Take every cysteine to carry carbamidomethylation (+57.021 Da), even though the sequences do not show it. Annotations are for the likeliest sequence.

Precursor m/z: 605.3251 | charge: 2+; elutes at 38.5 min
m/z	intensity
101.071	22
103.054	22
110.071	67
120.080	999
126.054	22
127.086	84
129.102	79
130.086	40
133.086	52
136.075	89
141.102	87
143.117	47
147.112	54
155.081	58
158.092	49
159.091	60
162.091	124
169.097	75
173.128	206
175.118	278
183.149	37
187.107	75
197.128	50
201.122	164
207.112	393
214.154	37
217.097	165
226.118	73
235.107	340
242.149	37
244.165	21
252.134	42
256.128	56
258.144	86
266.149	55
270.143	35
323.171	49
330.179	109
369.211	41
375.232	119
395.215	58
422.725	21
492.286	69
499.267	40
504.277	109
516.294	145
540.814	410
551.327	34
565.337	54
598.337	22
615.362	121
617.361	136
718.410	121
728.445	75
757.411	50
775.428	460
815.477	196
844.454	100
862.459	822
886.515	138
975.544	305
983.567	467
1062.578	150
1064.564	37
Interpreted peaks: 120.08 (imm. F), 158.09 (y1-NH3), 173.13 (internal SL-CO), 175.12 (y1), 201.12 (internal SL), 207.11 (a2), 217.10 (b2-H2O), 235.11 (b2), 258.14 (internal LSG), 330.18 (b3-H2O), 375.23 (y3), 422.73 (y8-H2O++), 504.28 (y4), 617.36 (y5), 718.41 (y6), 757.41 (y7-H2O), 775.43 (y7), 844.45 (y8-H2O), 862.46 (y8), 975.54 (y9), 1062.58 (y10)
Candidate: FSLSGTLETVR [confident]
Modified residues: none; Monoisotopic mass: 1208.6401 Da; Precursor error: -3.7 ppm; Explained intensity: 60%; Backbone bonds with an ion: 9 of 10; Species: Homo sapiens

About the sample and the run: In terms of species, the sample is from Homo sapiens. Experimental condition: run type: fraction series; strain: MHCC97H; material: cells; health: hepatocellular carcinoma; method: Q Exactive, data-dependent LC-MS/MS. The technique used to fragment the peptides was HCD.